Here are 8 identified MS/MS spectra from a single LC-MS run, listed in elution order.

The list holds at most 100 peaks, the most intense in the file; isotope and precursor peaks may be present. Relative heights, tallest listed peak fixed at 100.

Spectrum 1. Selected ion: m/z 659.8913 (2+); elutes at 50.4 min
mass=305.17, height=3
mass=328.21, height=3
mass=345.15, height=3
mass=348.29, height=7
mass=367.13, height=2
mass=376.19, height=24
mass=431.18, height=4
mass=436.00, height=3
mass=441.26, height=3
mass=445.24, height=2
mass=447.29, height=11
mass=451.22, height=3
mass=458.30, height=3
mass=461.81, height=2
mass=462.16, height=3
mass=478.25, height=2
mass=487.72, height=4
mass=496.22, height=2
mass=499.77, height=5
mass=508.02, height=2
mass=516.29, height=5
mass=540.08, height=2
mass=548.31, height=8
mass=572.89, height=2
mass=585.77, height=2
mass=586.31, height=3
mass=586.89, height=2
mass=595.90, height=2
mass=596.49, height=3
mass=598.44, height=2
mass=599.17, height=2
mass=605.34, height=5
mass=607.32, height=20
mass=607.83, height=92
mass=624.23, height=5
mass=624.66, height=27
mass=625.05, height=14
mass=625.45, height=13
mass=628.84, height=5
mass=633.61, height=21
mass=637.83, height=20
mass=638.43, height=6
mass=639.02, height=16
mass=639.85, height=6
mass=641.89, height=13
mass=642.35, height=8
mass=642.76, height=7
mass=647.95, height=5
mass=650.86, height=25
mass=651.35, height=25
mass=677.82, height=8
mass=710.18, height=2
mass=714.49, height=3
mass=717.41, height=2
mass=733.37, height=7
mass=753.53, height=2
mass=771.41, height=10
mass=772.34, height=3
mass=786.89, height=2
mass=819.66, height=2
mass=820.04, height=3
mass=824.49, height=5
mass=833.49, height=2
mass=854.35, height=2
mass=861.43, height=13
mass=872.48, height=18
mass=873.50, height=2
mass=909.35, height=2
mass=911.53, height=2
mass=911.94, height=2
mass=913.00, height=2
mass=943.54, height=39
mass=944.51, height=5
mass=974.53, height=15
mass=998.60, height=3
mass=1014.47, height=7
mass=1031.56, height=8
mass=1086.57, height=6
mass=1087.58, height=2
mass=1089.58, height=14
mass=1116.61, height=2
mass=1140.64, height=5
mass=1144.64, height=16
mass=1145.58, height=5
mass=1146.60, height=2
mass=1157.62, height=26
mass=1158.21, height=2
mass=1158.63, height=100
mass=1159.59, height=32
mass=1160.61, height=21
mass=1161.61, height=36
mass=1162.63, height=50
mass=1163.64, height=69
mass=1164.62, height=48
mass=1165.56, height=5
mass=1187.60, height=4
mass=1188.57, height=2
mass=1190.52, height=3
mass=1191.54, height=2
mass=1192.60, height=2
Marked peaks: 345.15: y(3) +GIR | 458.30: y(4) +L | 586.31: y(5) +Q | 714.49: y(6) +Q | 771.41: y(7) +G | 872.48: y(8) +T | 943.54: y(9) +A | 376.19: b(1) +[+304.2071]-A | 447.29: b(2) +A | 548.31: b(3) +T | 605.34: b(4) +G | 733.37: b(5) +Q | 861.43: b(6) +Q | 974.53: b(7) +L | 1031.56: b(8) +G | 1144.64: b(9) +I | 328.21: y(3)-17 | 441.26: y(4)-17 | 1014.47: b(8)-17 | 348.29: a(1) | 650.86: prec-18^2 | 772.34: y(7) M+1 | 873.50: y(8) M+1 | 944.51: y(9) M+1 | 1145.58: b(9) M+1
Proposed peptides:
1) [+304.2071]-AATGQQLGIR, probability 99%
Precursor mass error: -0.7 ppm; Protein match: Siderophore biosynthesis non-ribosomal peptide synthetase modules (KY5_0291, A0A291Q0P4); Location: 1026-1035

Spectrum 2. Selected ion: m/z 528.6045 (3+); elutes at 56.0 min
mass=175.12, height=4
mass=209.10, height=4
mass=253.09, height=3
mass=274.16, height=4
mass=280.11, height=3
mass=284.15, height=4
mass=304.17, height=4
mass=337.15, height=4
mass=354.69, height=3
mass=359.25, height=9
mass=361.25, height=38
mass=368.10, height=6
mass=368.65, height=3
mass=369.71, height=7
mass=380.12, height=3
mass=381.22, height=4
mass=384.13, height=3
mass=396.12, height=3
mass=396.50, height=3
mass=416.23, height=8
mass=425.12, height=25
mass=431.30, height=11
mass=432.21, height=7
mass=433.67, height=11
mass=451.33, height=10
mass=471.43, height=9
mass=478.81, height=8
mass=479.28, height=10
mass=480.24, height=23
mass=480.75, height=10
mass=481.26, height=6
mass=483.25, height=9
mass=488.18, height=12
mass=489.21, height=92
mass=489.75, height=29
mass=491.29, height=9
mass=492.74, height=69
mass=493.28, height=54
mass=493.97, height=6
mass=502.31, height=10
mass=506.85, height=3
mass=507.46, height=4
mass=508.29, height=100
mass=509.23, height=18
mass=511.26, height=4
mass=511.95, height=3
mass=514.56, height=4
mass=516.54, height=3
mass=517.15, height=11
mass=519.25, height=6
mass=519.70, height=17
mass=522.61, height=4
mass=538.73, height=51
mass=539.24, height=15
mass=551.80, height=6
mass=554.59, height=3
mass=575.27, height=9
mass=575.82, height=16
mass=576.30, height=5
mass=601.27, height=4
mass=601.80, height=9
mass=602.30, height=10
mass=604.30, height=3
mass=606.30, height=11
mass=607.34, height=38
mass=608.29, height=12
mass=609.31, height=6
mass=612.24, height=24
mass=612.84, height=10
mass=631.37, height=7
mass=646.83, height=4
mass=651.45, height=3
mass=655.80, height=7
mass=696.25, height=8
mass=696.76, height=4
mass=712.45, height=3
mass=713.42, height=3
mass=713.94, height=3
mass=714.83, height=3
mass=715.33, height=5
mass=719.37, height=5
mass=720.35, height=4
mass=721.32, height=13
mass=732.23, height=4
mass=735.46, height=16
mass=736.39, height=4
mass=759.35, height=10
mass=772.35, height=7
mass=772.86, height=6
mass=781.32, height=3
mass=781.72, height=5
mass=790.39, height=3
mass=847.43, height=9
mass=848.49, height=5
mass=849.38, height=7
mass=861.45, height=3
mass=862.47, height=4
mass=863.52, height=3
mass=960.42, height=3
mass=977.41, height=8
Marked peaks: 175.12: y(1) +R | 274.16: y(2) +V | 361.25: y(3) +S | 508.29: y(4) +F | 607.34: y(5) +V | 735.46: y(6) +Q | 491.29: b(2) +[+304.2071]-GE | 606.30: b(3) +D | 721.32: b(4) +D | 849.38: b(5) +Q | 425.12: b(5)^2 | 977.41: b(6) +Q | 489.21: b(6)^2 | 538.73: b(7)^2 +V | 359.25: y(6)-18^2 | 416.23: b(5)-18^2 | 480.24: b(6)-18^2 | 612.24: b(8)^2 or y(10)^2 | 509.23: y(4) M+1 | 608.29: y(5) M+1 | 736.39: y(6) M+1
Proposed peptides:
1) [+304.2071]-GEDDQQVFSVR, probability 99%
Precursor mass error: +0.3 ppm; Protein match: YbjN domain-containing protein (KY5_4245, A0A291QCS2); Location: 68-78

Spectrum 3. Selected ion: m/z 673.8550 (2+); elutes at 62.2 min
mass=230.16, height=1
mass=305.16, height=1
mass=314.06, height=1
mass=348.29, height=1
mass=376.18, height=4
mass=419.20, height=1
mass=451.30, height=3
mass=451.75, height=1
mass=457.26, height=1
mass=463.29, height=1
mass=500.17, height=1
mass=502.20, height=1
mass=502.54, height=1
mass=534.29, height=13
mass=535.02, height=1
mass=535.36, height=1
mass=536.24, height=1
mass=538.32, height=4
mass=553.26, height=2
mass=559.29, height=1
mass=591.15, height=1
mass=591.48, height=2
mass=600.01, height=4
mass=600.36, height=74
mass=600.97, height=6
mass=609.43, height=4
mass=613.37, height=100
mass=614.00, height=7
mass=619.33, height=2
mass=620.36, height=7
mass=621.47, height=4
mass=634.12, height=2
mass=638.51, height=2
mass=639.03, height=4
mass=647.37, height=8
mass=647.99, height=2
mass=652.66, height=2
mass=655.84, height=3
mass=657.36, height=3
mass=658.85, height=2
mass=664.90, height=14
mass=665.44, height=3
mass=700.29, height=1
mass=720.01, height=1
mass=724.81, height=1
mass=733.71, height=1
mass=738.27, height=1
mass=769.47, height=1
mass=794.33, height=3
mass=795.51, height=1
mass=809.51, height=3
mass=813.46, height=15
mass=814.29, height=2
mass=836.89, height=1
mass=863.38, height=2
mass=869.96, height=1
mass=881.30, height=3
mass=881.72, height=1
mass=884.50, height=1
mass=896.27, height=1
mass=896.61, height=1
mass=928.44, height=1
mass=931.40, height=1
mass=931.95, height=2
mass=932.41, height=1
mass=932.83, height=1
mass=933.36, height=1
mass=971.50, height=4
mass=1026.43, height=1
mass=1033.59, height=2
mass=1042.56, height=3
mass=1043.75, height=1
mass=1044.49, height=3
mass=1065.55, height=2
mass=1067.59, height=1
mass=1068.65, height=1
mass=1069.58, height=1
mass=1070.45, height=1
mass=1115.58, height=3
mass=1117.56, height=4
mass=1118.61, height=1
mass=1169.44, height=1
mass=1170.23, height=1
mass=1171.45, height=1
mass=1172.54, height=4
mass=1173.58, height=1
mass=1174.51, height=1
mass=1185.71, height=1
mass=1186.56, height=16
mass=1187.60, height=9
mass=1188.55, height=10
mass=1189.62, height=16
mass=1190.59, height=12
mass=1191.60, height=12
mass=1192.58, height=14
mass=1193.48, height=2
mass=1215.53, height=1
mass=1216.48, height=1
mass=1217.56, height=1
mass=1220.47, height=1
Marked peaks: 813.46: y(6) | 534.29: b(2) +[+304.2071]-ND | 647.37: b(3) +L | 794.33: b(4) +F | 881.30: b(5) +S | 1044.49: b(6) +Y | 1172.54: b(7) +Q | 664.90: prec-18^2 | 814.29: y(6) M+1 | 1173.58: b(7) M+1
Proposed peptides:
1) [+304.2071]-NDLFSYQR, probability 90%
Precursor mass error: +0.3 ppm; Protein match: Terpene synthase (KY5_6300, A0A291QID3); Location: 239-246

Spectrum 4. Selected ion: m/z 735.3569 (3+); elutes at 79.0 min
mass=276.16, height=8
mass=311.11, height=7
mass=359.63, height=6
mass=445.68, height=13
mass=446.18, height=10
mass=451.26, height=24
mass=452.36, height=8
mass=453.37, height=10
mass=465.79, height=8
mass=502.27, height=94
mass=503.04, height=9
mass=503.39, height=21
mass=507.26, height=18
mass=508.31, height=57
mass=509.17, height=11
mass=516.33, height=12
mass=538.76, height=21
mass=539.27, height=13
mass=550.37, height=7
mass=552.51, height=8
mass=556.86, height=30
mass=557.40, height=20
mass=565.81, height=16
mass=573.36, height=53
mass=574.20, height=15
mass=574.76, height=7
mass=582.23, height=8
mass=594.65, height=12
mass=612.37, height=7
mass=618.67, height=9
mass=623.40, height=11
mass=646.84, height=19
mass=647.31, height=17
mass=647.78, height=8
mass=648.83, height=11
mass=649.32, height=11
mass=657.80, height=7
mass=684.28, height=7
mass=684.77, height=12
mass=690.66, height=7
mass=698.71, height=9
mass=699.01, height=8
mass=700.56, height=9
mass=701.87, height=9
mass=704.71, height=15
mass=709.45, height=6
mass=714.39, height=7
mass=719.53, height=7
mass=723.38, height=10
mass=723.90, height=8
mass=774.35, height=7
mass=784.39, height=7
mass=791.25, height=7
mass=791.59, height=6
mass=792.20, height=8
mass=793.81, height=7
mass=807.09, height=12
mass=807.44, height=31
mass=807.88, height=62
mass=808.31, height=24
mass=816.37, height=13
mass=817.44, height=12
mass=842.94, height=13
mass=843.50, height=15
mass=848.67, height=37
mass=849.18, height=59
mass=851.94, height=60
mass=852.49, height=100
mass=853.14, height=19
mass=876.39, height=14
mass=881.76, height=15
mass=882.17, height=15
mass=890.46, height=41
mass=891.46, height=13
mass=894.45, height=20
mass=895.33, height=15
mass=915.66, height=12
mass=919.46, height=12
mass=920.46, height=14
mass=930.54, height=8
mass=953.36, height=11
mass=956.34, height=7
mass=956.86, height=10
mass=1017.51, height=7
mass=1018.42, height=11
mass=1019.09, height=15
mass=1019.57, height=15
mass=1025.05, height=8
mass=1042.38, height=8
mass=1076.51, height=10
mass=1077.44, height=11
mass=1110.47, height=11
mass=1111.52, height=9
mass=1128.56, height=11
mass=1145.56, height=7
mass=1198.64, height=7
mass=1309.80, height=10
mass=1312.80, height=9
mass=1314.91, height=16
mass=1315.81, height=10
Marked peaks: 276.16: y(2) +TR | 502.27: y(4) +PE | 573.36: y(5) +A | 894.45: y(8) +GTY | 1128.56: y(10) +SF | 657.80: y(11)^2 +W | 791.25: b(5) | 890.46: b(6) +V | 1076.51: b(7) +W | 582.23: b(8)^2 +S | 684.28: b(10)^2 +FG | 816.37: b(12)^2 +TY | 851.94: b(13)^2 +A | 774.35: b(5)-17 | 1145.56: b(8)-18 | 646.84: b(9)-18^2 | 807.44: b(12)-18^2 | 842.94: b(13)-18^2 | 574.20: y(5) M+1 | 891.46: b(6) M+1
Proposed peptides:
1) [+304.2071]-DAEGNVWSFGTYAPETR, probability 90%
Precursor mass error: -0.8 ppm; Protein match: Glyoxalase family protein (KY5_1760, A0A291Q5G6); Location: 120-136

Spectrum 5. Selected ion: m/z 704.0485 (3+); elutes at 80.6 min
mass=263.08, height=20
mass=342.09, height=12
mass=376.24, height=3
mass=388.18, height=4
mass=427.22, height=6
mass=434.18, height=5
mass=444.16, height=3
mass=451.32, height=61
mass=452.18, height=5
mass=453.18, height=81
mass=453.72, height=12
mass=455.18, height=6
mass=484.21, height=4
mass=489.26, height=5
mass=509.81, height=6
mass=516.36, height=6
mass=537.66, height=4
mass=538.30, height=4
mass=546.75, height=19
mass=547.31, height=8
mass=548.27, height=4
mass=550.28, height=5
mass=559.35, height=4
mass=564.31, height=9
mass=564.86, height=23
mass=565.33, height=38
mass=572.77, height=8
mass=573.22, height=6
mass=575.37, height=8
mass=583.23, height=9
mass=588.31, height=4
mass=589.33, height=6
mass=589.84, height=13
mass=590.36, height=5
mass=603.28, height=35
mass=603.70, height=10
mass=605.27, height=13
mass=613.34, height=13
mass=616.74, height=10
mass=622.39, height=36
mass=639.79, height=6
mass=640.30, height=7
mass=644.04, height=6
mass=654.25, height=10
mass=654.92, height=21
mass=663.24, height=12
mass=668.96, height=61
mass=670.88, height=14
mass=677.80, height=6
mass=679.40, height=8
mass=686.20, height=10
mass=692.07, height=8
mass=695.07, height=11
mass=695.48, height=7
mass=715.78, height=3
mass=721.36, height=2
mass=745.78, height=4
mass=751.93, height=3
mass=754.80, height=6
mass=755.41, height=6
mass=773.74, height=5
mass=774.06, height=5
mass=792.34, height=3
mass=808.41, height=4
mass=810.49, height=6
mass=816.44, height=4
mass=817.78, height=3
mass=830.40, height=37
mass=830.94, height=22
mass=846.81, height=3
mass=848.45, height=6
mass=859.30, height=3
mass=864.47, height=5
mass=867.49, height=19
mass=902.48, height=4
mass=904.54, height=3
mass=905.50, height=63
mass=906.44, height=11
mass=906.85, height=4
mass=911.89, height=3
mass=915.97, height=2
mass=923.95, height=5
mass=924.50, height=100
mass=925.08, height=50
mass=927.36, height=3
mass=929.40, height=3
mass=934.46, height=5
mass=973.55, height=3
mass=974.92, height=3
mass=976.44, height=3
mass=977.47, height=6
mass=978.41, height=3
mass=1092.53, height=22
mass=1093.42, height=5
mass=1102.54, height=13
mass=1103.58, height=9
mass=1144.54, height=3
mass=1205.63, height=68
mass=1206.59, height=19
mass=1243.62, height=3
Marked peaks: 451.32: y(1) +K[+304.2071] | 564.31: y(2) +I | 679.40: y(3) +D | 808.41: y(4) +E | 905.50: y(5) +P | 453.18: y(5)^2 | 509.81: y(6)^2 +L | 575.37: b(3) +[+304.2071]-QAA | 848.45: b(5) +SW | 977.47: b(6) +E | 489.26: b(6)^2 | 1092.53: b(7) +D | 546.75: b(7)^2 | 1205.63: b(8) +L | 603.28: b(8)^2 | 830.40: b(12)^2 | 452.18: y(1) M+1 | 906.44: y(5) M+1 | 978.41: b(6) M+1 | 1093.42: b(7) M+1 | 1206.59: b(8) M+1
Proposed peptides:
1) [+304.2071]-QAASWEDLPEDIK[+304.2071], probability 99%
Precursor mass error: -0.1 ppm; Protein match: Iron-sulfur cluster assembly protein SufB (KY5_1846c, A0A291Q605); Location: 96-108

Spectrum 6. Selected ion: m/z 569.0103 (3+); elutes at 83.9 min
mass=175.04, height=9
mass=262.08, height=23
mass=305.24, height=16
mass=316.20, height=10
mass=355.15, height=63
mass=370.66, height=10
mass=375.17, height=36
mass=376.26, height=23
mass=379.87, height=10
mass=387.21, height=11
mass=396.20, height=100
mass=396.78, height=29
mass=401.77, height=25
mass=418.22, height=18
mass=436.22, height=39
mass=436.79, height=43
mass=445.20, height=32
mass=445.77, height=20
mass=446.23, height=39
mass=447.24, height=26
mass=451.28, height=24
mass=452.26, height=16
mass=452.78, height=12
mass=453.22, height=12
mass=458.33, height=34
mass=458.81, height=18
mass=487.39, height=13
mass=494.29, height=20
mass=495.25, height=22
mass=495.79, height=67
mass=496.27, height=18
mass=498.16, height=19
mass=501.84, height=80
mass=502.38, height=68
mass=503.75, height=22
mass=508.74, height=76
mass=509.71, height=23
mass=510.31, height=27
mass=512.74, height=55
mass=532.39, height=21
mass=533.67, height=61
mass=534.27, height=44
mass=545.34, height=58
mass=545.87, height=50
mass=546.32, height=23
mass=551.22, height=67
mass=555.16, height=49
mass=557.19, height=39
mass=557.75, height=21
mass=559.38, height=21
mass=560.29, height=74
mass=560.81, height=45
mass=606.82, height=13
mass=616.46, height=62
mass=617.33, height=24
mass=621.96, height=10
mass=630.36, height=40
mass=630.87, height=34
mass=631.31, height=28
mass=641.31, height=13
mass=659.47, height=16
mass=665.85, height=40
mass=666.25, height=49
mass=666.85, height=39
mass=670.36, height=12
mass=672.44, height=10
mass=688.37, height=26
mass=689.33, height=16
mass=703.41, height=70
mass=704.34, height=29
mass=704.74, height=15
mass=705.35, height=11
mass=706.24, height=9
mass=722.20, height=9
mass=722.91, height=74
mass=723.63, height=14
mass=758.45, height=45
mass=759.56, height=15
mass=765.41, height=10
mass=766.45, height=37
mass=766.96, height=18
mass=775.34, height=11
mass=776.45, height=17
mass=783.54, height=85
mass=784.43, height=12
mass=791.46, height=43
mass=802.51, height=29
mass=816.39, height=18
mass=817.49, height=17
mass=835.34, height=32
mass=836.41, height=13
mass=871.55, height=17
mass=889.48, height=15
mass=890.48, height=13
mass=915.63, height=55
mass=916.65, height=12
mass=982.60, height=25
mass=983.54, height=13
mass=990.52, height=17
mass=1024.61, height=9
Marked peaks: 175.04: y(1) +R | 262.08: y(2) +S | 375.17: y(3) +L | 446.23: y(4) +A | 559.38: y(5) +I | 616.46: y(6) +G | 703.41: y(7) +S | 816.39: y(8) +L | 508.74: y(10)^2 +SI | 557.19: y(11)^2 +P | 776.45: b(5) | 889.48: b(6) +I | 501.84: b(7)^2 +L | 545.34: b(8)^2 +S | 630.36: b(10)^2 +GI | 666.25: b(11)^2 +A | 722.91: b(12)^2 +L | 766.45: b(13)^2 +S | 487.39: b(2)-18 | 871.55: b(6)-18 | 617.33: y(6) M+1 | 704.34: y(7) M+1
Proposed peptides:
1) [+304.2071]-VTSPSILSGIALSR, probability 90%
Precursor mass error: -0.9 ppm; Protein match: Cytoplasmic membrane protein FsxA (KY5_0614c, A0A291Q219); Location: 93-106

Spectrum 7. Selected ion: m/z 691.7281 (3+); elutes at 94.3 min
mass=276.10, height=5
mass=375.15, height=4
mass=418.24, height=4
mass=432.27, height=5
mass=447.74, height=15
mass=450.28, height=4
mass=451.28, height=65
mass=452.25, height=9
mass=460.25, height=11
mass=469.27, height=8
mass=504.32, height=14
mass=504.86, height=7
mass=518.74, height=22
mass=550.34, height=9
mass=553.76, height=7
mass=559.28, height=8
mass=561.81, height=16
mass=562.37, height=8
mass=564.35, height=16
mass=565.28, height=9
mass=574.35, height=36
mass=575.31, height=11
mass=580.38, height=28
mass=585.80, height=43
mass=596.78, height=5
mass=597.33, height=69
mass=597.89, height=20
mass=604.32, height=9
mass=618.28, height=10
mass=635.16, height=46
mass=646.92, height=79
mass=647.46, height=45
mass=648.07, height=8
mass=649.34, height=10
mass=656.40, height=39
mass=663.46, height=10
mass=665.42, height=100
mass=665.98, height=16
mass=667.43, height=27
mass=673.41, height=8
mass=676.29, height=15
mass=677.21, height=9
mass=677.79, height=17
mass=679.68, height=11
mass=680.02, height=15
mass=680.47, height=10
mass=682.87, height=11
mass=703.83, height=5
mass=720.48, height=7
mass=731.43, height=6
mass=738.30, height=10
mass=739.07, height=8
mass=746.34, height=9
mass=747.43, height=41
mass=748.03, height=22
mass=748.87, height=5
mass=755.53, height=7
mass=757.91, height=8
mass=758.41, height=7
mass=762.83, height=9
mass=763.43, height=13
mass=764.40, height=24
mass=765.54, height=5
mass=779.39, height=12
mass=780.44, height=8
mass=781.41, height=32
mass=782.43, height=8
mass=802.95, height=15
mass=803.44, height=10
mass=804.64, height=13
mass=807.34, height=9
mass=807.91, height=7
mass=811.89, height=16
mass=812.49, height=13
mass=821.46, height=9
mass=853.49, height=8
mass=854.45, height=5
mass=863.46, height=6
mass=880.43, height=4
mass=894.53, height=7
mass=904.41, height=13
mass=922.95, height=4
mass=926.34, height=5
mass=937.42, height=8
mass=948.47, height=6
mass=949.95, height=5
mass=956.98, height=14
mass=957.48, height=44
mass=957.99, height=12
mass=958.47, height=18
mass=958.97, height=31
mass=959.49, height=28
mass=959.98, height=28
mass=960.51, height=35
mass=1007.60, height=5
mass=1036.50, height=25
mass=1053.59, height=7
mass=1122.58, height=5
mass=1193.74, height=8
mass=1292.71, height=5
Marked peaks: 451.28: y(1) +K[+304.2071] | 580.38: y(2) +E | 667.43: y(3) +S | 781.41: y(4) +N | 880.43: y(5) +V | 731.43: b(4) | 894.53: b(5) +Y | 1007.60: b(6) +L | 504.32: b(6)^2 | 1122.58: b(7) +D | 561.81: b(7)^2 | 1193.74: b(8) +A | 597.33: b(8)^2 | 1292.71: b(9) +V | 646.92: b(9)^2 | 703.83: b(10)^2 +N | 747.43: b(11)^2 +S | 649.34: y(3)-18 | 763.43: y(4)-18 | 863.46: y(5)-17 | 802.95: b(12)-18^2 | 764.40: y(4)-17 or y(11)^2 | 452.25: y(1) M+1 | 782.43: y(4) M+1
Proposed peptides:
1) [+304.2071]-EIIAYLDAVNSEK[+304.2071], probability 90%
Precursor mass error: -1.3 ppm; Protein match: Cytochrome bc1 complex cytochrome c subunit (KY5_2135c, A0A291Q6P0); Location: 211-223

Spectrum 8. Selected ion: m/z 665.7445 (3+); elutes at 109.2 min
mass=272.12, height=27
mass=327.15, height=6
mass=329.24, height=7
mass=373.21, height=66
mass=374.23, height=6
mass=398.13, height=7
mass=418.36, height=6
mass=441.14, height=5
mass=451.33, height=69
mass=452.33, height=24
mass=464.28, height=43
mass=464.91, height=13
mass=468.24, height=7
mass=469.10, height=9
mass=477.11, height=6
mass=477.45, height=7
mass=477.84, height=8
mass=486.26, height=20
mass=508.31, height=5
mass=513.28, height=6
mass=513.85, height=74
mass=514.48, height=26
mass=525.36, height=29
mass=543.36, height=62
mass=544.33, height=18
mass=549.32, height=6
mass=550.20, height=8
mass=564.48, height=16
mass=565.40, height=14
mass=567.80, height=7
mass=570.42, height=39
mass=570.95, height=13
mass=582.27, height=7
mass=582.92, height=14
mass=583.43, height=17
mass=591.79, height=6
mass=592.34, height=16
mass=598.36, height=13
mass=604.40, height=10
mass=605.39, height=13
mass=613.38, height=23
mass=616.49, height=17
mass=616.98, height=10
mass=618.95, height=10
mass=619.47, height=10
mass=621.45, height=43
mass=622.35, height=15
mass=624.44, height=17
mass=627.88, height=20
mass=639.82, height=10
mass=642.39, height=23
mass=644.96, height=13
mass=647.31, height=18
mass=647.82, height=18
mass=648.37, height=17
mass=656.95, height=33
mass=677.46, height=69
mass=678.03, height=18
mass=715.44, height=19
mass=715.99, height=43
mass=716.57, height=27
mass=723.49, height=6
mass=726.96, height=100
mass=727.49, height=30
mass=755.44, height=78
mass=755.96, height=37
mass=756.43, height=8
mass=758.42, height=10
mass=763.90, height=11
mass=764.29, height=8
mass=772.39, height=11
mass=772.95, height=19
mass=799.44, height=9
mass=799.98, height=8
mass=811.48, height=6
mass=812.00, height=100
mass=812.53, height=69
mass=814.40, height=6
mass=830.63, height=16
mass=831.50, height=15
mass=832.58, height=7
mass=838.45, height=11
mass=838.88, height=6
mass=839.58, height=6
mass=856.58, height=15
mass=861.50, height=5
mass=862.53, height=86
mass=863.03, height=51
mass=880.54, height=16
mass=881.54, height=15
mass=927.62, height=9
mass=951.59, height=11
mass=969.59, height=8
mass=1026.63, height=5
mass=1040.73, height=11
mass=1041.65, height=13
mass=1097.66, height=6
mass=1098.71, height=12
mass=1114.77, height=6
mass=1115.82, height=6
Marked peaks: 272.12: y(2) +PR | 373.21: y(3) +T | 486.26: y(4) +L | 543.36: y(5) +G | 642.39: y(6) +V | 856.58: y(8) +DV | 969.59: y(9) +L | 647.82: y(12)^2 +LLV | 604.40: b(3) +[+304.2071]-TPT | 814.40: b(5) +PL | 927.62: b(6) +L | 1026.63: b(7) +V | 570.42: b(8)^2 +L | 627.88: b(9)^2 +D | 677.46: b(10)^2 +V | 726.96: b(11)^2 +V | 755.44: b(12)^2 +G | 812.00: b(13)^2 +L | 862.53: b(14)^2 +T | 468.24: y(4)-18 | 624.44: y(6)-18 | 723.49: y(7)-18 | 374.23: y(3) M+1 | 544.33: y(5) M+1
Proposed peptides:
1) [+304.2071]-TPTPLLVLDVVGLTPR, probability 90%
Precursor mass error: +0.8 ppm; Protein match: Alkaline phosphatase family protein (KY5_6939, A0A291QKA5); Location: 2-17

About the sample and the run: Taxonomy: Streptomyces formicae. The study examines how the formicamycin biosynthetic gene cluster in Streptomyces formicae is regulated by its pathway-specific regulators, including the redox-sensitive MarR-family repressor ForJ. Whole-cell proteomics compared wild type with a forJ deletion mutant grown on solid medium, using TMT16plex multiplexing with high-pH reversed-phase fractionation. Recorded for this sample: material: whole-cell biomass; medium: SFM agar; time: 5 days growth. Peptides were generated by digestion with trypsin. Spectra were acquired by CID fragmentation; the instrument was Orbitrap Eclipse. Low-resolution MS/MS; allow 0.5 m/z on fragment masses.